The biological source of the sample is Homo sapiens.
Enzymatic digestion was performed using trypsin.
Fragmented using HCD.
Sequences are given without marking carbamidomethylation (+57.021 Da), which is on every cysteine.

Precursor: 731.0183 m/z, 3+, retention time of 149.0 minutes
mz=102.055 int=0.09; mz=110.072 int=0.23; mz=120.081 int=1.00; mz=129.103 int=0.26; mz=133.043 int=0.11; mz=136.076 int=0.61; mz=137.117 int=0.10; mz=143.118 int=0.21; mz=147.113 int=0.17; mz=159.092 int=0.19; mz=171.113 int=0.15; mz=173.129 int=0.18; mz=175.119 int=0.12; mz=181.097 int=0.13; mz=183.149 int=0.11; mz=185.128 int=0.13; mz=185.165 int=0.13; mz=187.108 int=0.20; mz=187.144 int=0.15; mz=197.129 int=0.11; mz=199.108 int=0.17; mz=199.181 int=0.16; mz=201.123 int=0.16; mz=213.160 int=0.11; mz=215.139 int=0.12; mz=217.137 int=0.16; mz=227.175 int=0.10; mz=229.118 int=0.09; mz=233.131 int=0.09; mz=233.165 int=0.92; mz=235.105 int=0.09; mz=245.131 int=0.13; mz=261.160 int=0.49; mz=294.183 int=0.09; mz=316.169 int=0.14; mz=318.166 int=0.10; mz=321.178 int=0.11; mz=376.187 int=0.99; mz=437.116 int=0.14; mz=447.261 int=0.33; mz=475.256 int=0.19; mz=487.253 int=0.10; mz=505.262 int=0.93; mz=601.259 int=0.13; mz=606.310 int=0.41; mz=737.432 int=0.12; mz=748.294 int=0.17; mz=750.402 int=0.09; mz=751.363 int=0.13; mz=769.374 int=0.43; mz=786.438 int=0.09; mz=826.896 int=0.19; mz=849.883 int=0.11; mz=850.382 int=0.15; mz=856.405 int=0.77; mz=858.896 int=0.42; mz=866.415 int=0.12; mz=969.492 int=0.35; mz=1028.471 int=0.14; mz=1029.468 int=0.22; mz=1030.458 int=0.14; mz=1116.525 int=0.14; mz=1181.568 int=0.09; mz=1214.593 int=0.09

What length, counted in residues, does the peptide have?
Length: 19 residues.

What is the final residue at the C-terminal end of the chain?
Lysine, K.

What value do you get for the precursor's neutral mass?
2190.033 Da, the result of (m/z minus 1.00728) times 3.

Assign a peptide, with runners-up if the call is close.
FIDVPTLCEM[+15.9949]LSYTPSSSK (prob. 99%)

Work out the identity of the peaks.
Imm-E 102.06
Imm-F 120.08
y1-H2O 129.10
Imm-C(cam) 133.04
Imm-Y 136.08
y1 147.11
internal PT-CO 171.11
internal LS-CO 173.13
internal PT-H2O 181.10
internal TL-CO 187.14
internal VP 197.13
internal PT 199.11
internal LS 201.12
internal TL 215.14
internal ID 229.12
a2 233.17
b2 261.16
y3 321.18
b3 376.19
internal CEM[+15.9949] 437.12
a4 447.26
b4 475.26
y5-H2O 487.25
y5 505.26
y6 606.31
y7-H2O 751.36
y7 769.37
b7 786.44
y15-CH4SO 2+ 826.90
y15-H2O 2+ 849.88
y15-NH3 2+ 850.38
y8 856.41
y15 2+ 858.90
y9 969.49
y10 1116.53
y11-CH4SO 1181.57

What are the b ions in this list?
b2, b3, b4 and b7.

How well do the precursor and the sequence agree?
theoretical_mz=731.0148; error=+4.8 ppm.

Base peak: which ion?
That peak, m/z 120.081, is Imm-F: the immonium ion of phenylalanine.

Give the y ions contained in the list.
y1, y3, y5, y6, y7, y8, y9, y10 and y15.